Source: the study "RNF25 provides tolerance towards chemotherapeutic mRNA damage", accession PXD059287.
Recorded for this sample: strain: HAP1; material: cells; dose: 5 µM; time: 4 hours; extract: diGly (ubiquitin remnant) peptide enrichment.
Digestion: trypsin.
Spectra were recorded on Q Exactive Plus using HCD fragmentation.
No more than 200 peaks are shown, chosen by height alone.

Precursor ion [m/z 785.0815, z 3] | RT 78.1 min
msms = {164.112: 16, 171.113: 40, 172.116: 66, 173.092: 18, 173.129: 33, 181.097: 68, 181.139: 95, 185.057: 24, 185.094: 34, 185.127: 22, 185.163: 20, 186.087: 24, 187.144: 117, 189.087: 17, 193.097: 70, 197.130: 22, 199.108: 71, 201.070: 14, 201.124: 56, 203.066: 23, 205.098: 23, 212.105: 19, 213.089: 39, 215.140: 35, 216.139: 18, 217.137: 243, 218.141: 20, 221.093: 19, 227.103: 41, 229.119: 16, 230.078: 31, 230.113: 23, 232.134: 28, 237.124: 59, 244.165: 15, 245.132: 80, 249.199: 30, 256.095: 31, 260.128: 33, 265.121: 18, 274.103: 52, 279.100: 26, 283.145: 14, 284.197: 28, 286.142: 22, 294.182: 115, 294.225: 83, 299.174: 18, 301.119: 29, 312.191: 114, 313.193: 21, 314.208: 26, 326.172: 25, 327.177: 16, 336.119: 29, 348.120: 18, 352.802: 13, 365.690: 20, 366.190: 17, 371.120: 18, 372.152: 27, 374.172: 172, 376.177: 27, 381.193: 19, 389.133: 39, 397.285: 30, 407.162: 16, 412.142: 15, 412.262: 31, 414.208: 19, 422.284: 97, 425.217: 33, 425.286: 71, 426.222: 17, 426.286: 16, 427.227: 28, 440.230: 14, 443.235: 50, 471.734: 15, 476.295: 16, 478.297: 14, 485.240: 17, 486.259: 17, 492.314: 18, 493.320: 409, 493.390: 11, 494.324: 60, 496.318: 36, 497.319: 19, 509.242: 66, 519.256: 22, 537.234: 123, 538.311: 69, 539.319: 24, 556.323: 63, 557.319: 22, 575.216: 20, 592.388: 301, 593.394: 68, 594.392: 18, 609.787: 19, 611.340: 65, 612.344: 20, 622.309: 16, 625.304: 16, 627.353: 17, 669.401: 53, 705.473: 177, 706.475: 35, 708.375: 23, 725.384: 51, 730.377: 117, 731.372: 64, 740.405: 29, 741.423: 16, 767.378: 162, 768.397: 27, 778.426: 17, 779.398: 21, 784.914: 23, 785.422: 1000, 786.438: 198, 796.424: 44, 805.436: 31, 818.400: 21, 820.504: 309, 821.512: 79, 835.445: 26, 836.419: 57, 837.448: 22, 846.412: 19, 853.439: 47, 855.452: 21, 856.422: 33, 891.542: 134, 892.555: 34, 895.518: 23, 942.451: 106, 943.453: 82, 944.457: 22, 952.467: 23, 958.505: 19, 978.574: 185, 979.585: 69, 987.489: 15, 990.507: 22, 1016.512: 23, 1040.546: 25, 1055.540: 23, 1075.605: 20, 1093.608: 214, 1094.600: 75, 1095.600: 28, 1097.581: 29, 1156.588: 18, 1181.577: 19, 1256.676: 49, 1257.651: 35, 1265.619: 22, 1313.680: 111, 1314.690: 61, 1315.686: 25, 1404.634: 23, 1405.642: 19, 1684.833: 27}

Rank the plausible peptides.
MLPTIIADNAGYDSADLVAQLR(+6.02)
Chance of being right: 0.99

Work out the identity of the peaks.
y1-NH3	164.112
internal-VA	171.113
internal-PT-H2O	181.097
y1	181.139
internal-DS-H2O	185.057
internal-IA	185.127
internal-NA	186.087
internal-TI-CO	187.144
internal-GY-CO	193.097
internal-TI-H2O	197.130
internal-PT	199.108
internal-DL-CO	201.124
internal-DS	203.066
internal-TI	215.140
a2	217.137
a2 isotope	218.141
internal-GY	221.093
internal-DL	229.119
internal-DN	230.078
b2	245.132
internal-DSA-H2O	256.095
internal-DSA	274.103
internal-YD	279.100
internal-LVA	284.197
internal-LPT-H2O	294.182
y2	294.225
internal-VAQ	299.174
internal-LPT	312.191
internal-LPT isotope	313.193
internal-GYD	336.119
internal-ADNA	372.152
internal-DSAD	389.133
internal-AGYD	407.162
y3	422.284
b4-H2O	425.217
b4-H2O isotope	426.222
b4	443.235
y4-NH3	476.295
y4	493.320
y4 isotope	494.324
internal-PTIIA	496.318
internal-PTIIA isotope	497.319
b5-H2O	538.311
b5-H2O isotope	539.319
b5	556.323
y5	592.388
y5 isotope	593.394
y5 2nd isotope	594.392
internal-PTIIAD	611.340
internal-PTIIAD isotope	612.344
b6	669.401
y6	705.473
y6 isotope	706.475
precursor-NH3(3+)	779.398
y7	820.504
y7 isotope	821.512
b8-H2O	837.448
b8	855.452
y8	891.542
b9-NH3	952.467
y9	978.574
y9 isotope	979.585
b10	1040.546
y10-H2O	1075.605
y10	1093.608
b11	1097.581
y11	1256.676
y12	1313.680
y12 isotope	1314.690
y12 2nd isotope	1315.686
y16	1684.833

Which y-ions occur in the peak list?
y1, y2, y3, y4, y5, y6, y7, y8, y9, y10, y11, y12 and y16.